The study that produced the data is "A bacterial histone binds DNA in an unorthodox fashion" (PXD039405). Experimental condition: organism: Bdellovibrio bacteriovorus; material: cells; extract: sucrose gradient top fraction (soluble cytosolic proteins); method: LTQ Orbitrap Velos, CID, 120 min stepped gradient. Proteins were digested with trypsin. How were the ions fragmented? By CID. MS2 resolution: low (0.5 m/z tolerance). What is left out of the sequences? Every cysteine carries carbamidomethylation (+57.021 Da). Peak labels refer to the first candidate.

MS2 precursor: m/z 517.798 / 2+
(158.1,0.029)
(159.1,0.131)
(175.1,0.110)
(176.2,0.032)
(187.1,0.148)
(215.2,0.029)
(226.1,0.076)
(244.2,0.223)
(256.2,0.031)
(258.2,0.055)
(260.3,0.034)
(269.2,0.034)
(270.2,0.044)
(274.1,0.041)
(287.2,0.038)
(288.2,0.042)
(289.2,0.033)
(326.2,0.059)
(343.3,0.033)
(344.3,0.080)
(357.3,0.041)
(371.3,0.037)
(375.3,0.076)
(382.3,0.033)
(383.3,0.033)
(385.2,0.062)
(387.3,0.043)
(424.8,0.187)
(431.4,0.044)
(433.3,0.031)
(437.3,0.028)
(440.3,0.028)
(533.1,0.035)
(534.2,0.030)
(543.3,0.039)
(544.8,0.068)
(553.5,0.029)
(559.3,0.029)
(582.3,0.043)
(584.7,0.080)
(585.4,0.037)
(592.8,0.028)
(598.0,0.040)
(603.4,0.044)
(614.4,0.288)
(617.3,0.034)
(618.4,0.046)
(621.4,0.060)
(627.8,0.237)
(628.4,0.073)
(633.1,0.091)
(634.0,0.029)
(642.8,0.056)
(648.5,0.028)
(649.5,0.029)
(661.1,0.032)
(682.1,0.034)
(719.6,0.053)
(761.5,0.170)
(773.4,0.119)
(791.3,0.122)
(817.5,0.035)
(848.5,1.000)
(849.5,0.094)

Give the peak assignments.
y2 +PK	244.2
y3 +L	357.3
y6 +ISG	614.4
y7 +F	761.5
y8 +S	848.5
y8 2+	424.8
b2 +SV	187.1
b3 +S	274.1
b6 +FIS	621.4
b8 +GL	791.3
y2-H2O	226.1
b3-H2O	256.2
b6-H2O	603.4
b8-H2O	773.4
a2	159.1
y8 M+1	849.5

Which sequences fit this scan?
SVSFISGLPK, probability 0.99

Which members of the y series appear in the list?
y2, y3, y6, y7 and y8.

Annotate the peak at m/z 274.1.
Ion: b3. m/z: 274.1. Corresponds to the first 3 residues (SVS), charge 1+.